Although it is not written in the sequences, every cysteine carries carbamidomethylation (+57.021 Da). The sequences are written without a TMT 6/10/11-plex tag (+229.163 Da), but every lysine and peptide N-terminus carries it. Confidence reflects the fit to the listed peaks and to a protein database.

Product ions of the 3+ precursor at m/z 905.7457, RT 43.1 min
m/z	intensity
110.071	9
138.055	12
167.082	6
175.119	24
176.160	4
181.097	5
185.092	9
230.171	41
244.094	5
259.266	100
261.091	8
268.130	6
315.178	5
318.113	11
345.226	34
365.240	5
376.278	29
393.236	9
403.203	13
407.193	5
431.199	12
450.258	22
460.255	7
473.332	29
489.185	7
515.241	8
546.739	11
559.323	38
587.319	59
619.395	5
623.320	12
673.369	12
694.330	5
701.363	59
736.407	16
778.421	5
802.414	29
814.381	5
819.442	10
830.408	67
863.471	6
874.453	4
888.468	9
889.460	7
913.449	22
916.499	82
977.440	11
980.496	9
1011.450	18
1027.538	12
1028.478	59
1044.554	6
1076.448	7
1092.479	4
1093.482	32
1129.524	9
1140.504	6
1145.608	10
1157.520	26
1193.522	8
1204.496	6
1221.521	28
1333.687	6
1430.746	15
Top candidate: YGHNEM(+15.99)DEPSTTQPM(+15.99)LYDAVR (secure)
Monoisotopic mass: 2714.2155 Da; Precursor mass error: -0.1 ppm; Matched intensity: 66%; Backbone bonds with an ion: 14 of 20; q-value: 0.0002; Protein: 2-oxoglutarate dehydrogenase E1 component (odhA, P23129); Order taken from the database: P9-Q13, P14-M15, A19-V20
Identified fragments: 916.50 y8-64 | 830.41 b5 | 587.32 b3 | 701.36 b4 | 1028.48 b7-64 | 230.17 intact tag | 559.32 a3 | 345.23 y3 | 802.41 a5 | 1221.52 b8 | 1157.52 b8-64 | 175.12 y1 | 913.45 b6-64 | 450.26 b2 | 736.41 y6 | 1430.75 y13-64 | 673.37 a4 | 623.32 y5 | 977.44 b6 | 546.74 b7^2+ | 819.44 y7-64 | 1145.61 y10-64 | 980.50 y8 | 393.24 b1 | 110.07 imm H | 1193.52 a8 | 460.26 y4 | 1333.69 y12-64 | 1044.55 y9-64 | 1204.50 b8-17 | 407.19 b5-17^2+ | 365.24 a1 | 1092.48 b7

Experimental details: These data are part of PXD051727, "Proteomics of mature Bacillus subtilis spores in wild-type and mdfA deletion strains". The specimen is from Bacillus subtilis PY79. Sample conditions: strain: PY79; material: mature spores; extract: high pH reversed-phase peptide fraction; fraction: 1. Cleaved with trypsin. Acquisition instrument: Orbitrap Fusion.